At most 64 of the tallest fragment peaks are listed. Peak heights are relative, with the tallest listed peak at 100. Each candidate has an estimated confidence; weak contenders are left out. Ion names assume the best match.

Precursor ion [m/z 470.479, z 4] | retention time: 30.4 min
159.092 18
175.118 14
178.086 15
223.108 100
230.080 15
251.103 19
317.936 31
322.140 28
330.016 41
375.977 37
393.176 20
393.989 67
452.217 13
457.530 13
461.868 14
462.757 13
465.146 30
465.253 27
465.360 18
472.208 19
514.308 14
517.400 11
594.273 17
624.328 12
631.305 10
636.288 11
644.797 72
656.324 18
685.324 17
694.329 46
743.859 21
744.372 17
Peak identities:
  594.273 y8++
  644.797 y9++
  694.329 y10++
  743.859 y11++
  251.103 b2
  322.140 b3
  393.176 b4
  636.288 y9-NH3++
  685.324 y10-H2O++
  223.108 a2
  159.092 imm. W
Match: SYAAVVTNC(+57.02)HK(+114.04)NSWK
Certainty: 0.80
Also possible: SYAAVVTNC(+57.02)HKNSWK(+114.04), probability 0.10
The fragments leave the site open.

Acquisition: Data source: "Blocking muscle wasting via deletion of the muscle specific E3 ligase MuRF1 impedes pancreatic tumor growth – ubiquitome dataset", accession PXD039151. Material from Mus musculus was analysed. Experimental condition: material: tibialis anterior muscle (pooled); extract: diGly (K-ε-GG) ubiquitin remnant peptide enrichment. The protease used was trypsin. Instrument: Orbitrap Fusion Lumos (fragmentation by HCD).